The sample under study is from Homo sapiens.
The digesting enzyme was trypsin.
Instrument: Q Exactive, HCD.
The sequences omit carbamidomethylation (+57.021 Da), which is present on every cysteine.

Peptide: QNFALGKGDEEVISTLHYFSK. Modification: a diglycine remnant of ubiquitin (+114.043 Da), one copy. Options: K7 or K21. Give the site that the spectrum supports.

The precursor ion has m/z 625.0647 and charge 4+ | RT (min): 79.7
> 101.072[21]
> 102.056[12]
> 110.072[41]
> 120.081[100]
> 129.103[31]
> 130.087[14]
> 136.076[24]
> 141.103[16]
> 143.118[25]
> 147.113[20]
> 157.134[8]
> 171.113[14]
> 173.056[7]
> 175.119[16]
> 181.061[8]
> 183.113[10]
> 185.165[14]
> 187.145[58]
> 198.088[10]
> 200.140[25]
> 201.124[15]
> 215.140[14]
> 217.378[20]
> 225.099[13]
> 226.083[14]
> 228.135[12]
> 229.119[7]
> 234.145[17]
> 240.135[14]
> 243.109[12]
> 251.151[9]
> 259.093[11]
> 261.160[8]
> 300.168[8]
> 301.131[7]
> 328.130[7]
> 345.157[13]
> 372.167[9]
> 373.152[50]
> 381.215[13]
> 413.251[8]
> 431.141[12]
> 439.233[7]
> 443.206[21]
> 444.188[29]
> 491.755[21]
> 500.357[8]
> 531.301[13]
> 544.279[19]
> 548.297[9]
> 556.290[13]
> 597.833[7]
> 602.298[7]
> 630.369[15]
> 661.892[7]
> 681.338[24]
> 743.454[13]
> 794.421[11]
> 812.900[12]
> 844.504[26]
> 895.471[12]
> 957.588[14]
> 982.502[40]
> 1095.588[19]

The ions y8²⁺ at 491.755, y5 at 681.338 and y8 at 982.502 fit K7 and not K21. The modified site is K7, giving QNFALGK(gg)GDEEVISTLHYFSK.

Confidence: firm, 99%
Peak identities: 147.113 = y1 | 234.145 = y2 | 381.215 = y3 | 544.279 = y4 | 681.338 = y5 | 794.421 = y6 | 895.471 = y7 | 982.502 = y8 | 491.755 = y8²⁺ | 1095.588 = y9 | 548.297 = y9²⁺ | 597.833 = y10²⁺ | 812.900 = y14²⁺ | 243.109 = b2 | 129.103 = y1-H2O | 130.087 = y1-NH3 | 439.233 = y7-H2O²⁺ | 225.099 = b2-H2O | 226.083 = b2-NH3 | 372.167 = b3-H2O | 373.152 = b3-NH3 | 443.206 = b4-H2O | 444.188 = b4-NH3 | 556.290 = b5-H2O | 101.072 = a1 | 143.118 = internal LG-CO | 171.113 = internal LG | 173.056 = internal GD | 183.113 = internal IS-H2O | 187.145 = internal TL-CO | 201.124 = internal IS | 215.140 = internal TL | 229.119 = internal EV | 251.151 = internal LH | 259.093 = internal EE | 300.168 = internal GK(gg) | 301.131 = internal HY | 413.251 = internal LGK(gg) | 431.141 = internal GDEE | 102.056 = imm E | 110.072 = imm H | 120.081 = imm F | 136.076 = imm Y